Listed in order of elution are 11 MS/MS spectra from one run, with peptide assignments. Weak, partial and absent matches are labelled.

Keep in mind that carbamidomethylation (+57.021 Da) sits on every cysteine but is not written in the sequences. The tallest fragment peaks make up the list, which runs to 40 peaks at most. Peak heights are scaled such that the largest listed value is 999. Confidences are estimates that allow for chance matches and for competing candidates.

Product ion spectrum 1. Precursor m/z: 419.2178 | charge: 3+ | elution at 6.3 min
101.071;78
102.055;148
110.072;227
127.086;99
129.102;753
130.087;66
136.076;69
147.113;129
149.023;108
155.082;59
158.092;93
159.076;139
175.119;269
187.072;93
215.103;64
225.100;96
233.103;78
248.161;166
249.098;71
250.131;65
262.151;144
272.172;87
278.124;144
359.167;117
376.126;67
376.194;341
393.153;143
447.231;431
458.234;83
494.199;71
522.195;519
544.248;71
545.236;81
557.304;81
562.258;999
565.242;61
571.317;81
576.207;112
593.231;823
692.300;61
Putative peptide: SHDSKTSQLPR [60%]
Observed mass: 1254.632 Da
What each peak is: 175.119 (y1+), 272.172 (y2+), 225.100 (b2+), 158.092 (y1-NH3+), 101.071 (immonium Q), 110.072 (immonium H)

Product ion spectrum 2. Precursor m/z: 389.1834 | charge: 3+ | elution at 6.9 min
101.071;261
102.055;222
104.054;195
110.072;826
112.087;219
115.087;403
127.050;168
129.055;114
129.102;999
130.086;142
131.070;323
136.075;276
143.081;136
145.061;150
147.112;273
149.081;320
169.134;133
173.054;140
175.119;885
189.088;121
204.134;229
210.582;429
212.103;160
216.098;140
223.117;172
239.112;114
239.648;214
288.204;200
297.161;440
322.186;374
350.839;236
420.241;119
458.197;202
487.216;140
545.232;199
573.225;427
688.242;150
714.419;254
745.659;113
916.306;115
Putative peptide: DGDREDRFR [98%]
Molecular formula: C46H72N18O18
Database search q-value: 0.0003
Observed mass: 1164.528 Da
Order not shown by the fragments: D3-E5
What each peak is: 175.119 (y1+), 322.186 (y2+), 239.648 (y3++), 297.161 (y4++), 350.839 (y8+++), 173.054 (b2+), 573.225 (b5+), 688.242 (b6+), 145.061 (a2+), 545.232 (a5+), 458.197 (int(GDRE)), 102.055 (immonium E), 112.087 (immonium R-NH3)

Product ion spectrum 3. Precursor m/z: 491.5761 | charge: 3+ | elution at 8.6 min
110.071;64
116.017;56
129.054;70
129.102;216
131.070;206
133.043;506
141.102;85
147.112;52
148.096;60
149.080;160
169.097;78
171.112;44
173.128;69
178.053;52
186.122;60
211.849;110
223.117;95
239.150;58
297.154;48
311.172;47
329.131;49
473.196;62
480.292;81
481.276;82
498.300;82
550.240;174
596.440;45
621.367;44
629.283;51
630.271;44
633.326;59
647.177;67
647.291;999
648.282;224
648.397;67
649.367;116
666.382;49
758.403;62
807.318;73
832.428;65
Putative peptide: QKGLAPACPSCQR [90%]
Molecular formula: C59H101N21O19S2
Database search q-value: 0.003
Observed mass: 1471.706 Da
Order not shown by the fragments: Q1-A5, P6-A7, S10-R13
What each peak is: 550.240 (y4+), 647.291 (y5+), 807.318 (y6+), 498.300 (b5+), 666.382 (b7+), 629.283 (y5-H2O+), 630.271 (y5-NH3+), 239.150 (b2-H2O+), 297.154 (b3-NH3+), 149.080 (b3-NH3++), 480.292 (b5-H2O+), 481.276 (b5-NH3+), 649.367 (b7-NH3+), 141.102 (int(AP-CO)), 169.097 (int(AP)), 171.112 (int(GL)), 186.122 (int(KG)), 133.043 (immonium C(cam))

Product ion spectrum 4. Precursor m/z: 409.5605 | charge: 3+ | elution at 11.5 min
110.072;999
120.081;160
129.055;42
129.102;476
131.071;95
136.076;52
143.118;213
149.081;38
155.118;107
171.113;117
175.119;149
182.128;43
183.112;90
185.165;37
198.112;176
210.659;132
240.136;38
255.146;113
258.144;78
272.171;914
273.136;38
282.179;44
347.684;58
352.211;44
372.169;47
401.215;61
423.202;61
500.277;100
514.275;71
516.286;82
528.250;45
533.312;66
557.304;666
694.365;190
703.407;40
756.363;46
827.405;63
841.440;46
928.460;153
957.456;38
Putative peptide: KAVSFHGVEPR [99%]
Molecular formula: C55H87N17O15
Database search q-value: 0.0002
Observed mass: 1225.660 Da
Order not shown by the fragments: K1-A2
What each peak is: 175.119 (y1+), 272.171 (y2+), 401.215 (y3+), 500.277 (y4+), 557.304 (y5+), 694.365 (y6+), 347.684 (y6++), 841.440 (y7+), 928.460 (y8+), 514.275 (y9++), 533.312 (b5+), 255.146 (y2-NH3+), 182.128 (b2-H2O+), 183.112 (b2-NH3+), 282.179 (b3-NH3+), 516.286 (b5-NH3+), 143.118 (int(AV-CO)), 171.113 (int(AV)), 240.136 (int(AVS-H2O)), 258.144 (int(AVS)), 372.169 (int(SFH)), 423.202 (int(HGVE)), 110.072 (immonium H), 120.081 (immonium F)

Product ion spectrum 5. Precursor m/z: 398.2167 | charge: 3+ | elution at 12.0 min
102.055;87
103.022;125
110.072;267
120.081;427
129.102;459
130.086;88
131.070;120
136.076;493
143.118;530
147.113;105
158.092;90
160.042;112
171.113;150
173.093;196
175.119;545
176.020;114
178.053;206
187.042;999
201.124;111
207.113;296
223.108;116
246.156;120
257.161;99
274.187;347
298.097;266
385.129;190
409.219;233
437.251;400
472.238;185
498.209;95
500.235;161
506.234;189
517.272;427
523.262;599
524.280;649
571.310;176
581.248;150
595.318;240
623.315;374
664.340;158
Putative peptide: VKEDVVNYAR [99%]
Molecular formula: C52H85N15O17
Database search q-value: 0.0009
Observed mass: 1191.628 Da
Order not shown by the fragments: V1-D4
What each peak is: 175.119 (y1+), 246.156 (y2+), 409.219 (y3+), 523.262 (y4+), 472.238 (b4+), 571.310 (b5+), 158.092 (y1-NH3+), 506.234 (y4-NH3+), 102.055 (immonium E), 136.076 (immonium Y)
Apparently also in the isolation window: CHSLTASYVR (3+, m/z 398.53): 274.187 (y2+), 298.097 (b2+), 385.129 (b3+), 437.251 (y3+), 498.209 (b4+), 524.280 (y4+), 595.318 (y5+)

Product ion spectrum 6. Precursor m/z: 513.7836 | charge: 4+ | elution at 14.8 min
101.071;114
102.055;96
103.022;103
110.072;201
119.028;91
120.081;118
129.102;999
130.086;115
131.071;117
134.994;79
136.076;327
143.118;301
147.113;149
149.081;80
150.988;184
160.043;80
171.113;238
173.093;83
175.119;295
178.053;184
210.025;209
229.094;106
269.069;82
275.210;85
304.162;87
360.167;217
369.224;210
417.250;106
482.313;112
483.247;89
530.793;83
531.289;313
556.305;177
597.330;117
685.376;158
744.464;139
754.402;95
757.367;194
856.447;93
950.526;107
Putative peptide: KGISPMNRPPLSDKNIER [90%]
Molecular formula: C87H150N28O27S
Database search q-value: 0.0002
Observed mass: 2051.105 Da
Order not shown by the fragments: K1-K14
What each peak is: 175.119 (y1+), 304.162 (y2+), 417.250 (y3+), 531.289 (y4+), 530.793 (b10-H2O++), 102.055 (immonium E)

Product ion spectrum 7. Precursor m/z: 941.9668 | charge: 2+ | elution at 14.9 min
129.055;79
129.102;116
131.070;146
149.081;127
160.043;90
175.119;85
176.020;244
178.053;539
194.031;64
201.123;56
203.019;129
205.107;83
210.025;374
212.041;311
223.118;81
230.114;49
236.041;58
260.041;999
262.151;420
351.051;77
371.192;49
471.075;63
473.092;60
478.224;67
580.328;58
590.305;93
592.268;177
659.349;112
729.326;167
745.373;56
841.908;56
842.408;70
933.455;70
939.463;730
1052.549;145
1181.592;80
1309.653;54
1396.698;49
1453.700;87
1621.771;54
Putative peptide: LSTQGSQELPLHNTDSR [99%]
Molecular formula: C77H127N25O30
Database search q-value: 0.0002
Observed mass: 1881.919 Da
Order not shown by the fragments: L1-S2, T3-Q4, G5-S6, T14-D15
What each peak is: 175.119 (y1+), 262.151 (y2+), 478.224 (y4+), 592.268 (y5+), 729.326 (y6+), 842.408 (y7+), 939.463 (y8+), 1052.549 (y9+), 1181.592 (y10+), 1309.653 (y11+), 1453.700 (y13+), 841.908 (y15++), 201.123 (b2+), 1621.771 (b15+), 745.373 (b14-NH3++), 933.455 (prec-NH3++), 371.192 (int(QEL))

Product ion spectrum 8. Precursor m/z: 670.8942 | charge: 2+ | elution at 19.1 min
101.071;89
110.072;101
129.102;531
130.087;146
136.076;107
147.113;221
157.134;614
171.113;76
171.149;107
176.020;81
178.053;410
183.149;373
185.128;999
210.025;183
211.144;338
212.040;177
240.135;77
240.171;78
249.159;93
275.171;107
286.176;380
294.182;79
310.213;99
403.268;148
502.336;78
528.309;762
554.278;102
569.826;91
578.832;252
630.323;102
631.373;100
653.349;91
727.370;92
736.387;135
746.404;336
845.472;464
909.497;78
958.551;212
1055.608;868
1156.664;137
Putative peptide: ALTPLVDEVKQK [99%]
Molecular formula: C60H105N15O19
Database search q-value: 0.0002
Observed mass: 1339.774 Da
Order not shown by the fragments: A1-L2
What each peak is: 147.113 (y1+), 275.171 (y2+), 403.268 (y3+), 502.336 (y4+), 631.373 (y5+), 746.404 (y6+), 845.472 (y7+), 958.551 (y8+), 1055.608 (y9+), 528.309 (y9++), 1156.664 (y10+), 578.832 (y10++), 185.128 (b2+), 286.176 (b3+), 129.102 (y1-H2O+), 130.087 (y1-NH3+), 569.826 (y10-H2O++), 157.134 (a2+), 183.149 (int(PL-CO)), 211.144 (int(PL)), 310.213 (int(PLV)), 554.278 (int(PLVDE)), 653.349 (int(PLVDEV)), 101.071 (immonium Q)

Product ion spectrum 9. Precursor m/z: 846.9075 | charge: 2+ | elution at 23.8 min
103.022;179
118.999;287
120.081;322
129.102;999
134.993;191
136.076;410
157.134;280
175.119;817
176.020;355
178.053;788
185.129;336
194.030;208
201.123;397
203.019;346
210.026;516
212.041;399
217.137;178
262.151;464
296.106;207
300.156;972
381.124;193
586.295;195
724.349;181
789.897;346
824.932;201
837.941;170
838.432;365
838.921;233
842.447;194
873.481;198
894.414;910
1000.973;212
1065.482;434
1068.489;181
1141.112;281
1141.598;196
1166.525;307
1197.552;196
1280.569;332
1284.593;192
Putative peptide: ALDINTGNPNFETMR [99%]
Molecular formula: C71H113N21O25S
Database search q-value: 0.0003
Observed mass: 1691.800 Da
Order not shown by the fragments: A1-L2, G7-N8, P9-M14
What each peak is: 175.119 (y1+), 894.414 (y7+), 1065.482 (y9+), 1166.525 (y10+), 1280.569 (y11+), 185.129 (b2+), 300.156 (b3+), 157.134 (a2+), 120.081 (immonium F)

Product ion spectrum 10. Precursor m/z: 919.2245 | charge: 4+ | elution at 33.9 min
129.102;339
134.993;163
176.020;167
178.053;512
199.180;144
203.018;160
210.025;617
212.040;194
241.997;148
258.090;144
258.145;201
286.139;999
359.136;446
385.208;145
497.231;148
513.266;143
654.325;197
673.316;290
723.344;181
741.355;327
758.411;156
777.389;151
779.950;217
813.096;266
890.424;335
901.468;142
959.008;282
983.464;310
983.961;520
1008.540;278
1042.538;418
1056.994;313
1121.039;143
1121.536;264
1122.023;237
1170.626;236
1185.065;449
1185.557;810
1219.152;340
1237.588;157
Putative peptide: CPTPVVSPPSTNPPSEPKEFLIEKPMPFLFYK [90%]
Molecular formula: C173H261N37O47S2
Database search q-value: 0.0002
Observed mass: 3672.869 Da
Order not shown by the fragments: C1-P2, P4-V6, P8-N12, P13-K18, E19-E23, P25-K32
What each peak is: 1042.538 (y8+), 1170.626 (y9+), 901.468 (y14++), 1219.152 (y20++), 813.096 (y20+++), 258.090 (b2+), 359.136 (b3+), 654.325 (b6+), 741.355 (b7+), 1237.588 (b12+), 129.102 (y1-H2O+), 513.266 (y8-NH3++), 723.344 (b7-H2O+), 286.139 (int(PST)), 497.231 (int(PPSTN))

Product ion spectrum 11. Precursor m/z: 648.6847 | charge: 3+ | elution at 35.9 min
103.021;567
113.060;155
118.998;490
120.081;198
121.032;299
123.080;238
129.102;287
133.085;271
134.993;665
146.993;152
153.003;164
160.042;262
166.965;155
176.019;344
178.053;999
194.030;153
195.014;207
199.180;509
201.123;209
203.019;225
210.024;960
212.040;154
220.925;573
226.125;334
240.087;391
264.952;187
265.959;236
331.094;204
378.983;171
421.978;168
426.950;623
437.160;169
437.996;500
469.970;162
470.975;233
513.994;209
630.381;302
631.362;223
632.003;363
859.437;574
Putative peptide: LLGGLGGRLDGFLGQWER [60%]
Observed mass: 1943.032 Da
What each peak is: 859.437 (y16++), 199.180 (a2+), 120.081 (immonium F)

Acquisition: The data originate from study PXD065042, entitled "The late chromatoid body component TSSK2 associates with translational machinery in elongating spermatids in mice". Species of origin: Mus musculus. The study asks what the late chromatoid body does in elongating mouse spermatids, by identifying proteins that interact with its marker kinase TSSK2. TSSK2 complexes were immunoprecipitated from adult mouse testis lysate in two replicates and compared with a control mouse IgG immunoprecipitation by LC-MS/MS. Recorded for this sample: strain: C57BL/6; material: testis lysate; treatment: anti-TSSK2 immunoprecipitation; extract: co-immunoprecipitation on Protein G beads. Proteolysis was carried out with trypsin. The instrument was Q Exactive HF, and the fragmentation method was HCD.